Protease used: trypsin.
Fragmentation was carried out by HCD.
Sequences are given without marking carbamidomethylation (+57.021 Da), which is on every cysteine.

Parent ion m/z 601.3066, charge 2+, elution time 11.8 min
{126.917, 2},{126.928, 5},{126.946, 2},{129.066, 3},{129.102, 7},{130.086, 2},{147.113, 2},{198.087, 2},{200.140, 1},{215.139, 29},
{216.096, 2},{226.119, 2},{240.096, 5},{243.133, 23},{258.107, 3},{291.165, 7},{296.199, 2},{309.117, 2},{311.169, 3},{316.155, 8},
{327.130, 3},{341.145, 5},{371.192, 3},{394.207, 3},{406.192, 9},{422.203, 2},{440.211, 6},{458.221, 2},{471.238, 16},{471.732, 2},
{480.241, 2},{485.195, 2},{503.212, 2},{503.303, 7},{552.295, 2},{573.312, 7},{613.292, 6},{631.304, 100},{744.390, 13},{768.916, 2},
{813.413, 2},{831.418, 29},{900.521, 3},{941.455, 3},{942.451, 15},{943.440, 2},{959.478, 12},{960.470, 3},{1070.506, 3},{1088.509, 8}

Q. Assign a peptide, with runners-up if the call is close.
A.
* IEQSLPQDGSK 0.99

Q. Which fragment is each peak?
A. 147.113 (y1), 291.165 (y3), 406.192 (y4), 631.304 (y6), 316.155 (y6++), 744.390 (y7), 831.418 (y8), 959.478 (y9), 480.241 (y9++), 1088.509 (y10), 243.133 (b2), 371.192 (b3), 458.221 (b4), 129.102 (y1-H2O), 130.086 (y1-NH3), 613.292 (y6-H2O), 813.413 (y8-H2O), 942.451 (y9-NH3), 471.238 (y9-H2O++), 471.732 (y9-NH3++), 1070.506 (y10-H2O), 440.211 (b4-H2O), 215.139 (a2), 198.087 (QS-H2O internal), 216.096 (QS internal), 226.119 (PQ internal), 240.096 (EQ-H2O internal), 258.107 (EQ internal), 341.145 (PQD internal), 485.195 (PQDGS internal)

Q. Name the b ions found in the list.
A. b2, b3 and b4.

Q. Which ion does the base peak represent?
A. m/z 631.304 corresponds to y6, i.e. the last 6 residues (PQDGSK), charge 1+.

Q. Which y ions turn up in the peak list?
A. y1, y3, y4, y6, y7, y8, y9 and y10.